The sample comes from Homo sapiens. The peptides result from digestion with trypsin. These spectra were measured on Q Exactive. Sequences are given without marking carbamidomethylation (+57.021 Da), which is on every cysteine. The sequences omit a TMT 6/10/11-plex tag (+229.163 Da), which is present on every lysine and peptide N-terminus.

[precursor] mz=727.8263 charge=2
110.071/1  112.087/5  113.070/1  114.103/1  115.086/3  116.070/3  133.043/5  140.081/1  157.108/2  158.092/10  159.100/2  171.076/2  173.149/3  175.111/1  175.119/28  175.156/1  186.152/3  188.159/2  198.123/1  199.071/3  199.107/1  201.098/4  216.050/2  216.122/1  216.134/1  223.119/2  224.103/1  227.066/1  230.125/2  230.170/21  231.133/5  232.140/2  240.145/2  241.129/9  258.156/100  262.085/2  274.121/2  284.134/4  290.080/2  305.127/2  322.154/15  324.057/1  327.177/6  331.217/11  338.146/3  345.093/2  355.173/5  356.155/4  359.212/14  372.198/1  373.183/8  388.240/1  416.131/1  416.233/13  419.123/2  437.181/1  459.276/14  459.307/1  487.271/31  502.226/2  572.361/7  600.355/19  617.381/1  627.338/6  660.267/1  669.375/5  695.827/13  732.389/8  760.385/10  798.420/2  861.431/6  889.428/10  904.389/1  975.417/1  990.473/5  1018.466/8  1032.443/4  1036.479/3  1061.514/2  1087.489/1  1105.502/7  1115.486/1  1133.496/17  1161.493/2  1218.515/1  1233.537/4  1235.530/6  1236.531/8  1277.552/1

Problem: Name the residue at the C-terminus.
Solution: Residue: arginine (R).

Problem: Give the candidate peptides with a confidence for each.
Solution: {"CIQEEEDM[Oxidation]R": 0.98}

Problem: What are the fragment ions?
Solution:
* 112.09 = imm. R-NH3
* 133.04 = imm. C(cam)
* 157.11 = y1-H2O
* 158.09 = y1-NH3
* 175.12 = y1
* 230.17 = intact tag
* 258.16 = y2-CH4SO
* 305.13 = y2-NH3
* 322.15 = y2
* 373.18 = y3-CH4SO
* 437.18 = y3
* 502.23 = y4-CH4SO
* 695.83 = precursor-CH4SO(2+)
* 732.39 = a4
* 760.39 = b4
* 861.43 = a5
* 889.43 = b5
* 990.47 = a6
* 1018.47 = b6
* 1105.50 = a7
* 1115.49 = b7-H2O
* 1133.50 = b7

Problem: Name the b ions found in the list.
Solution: b4, b5, b6 and b7.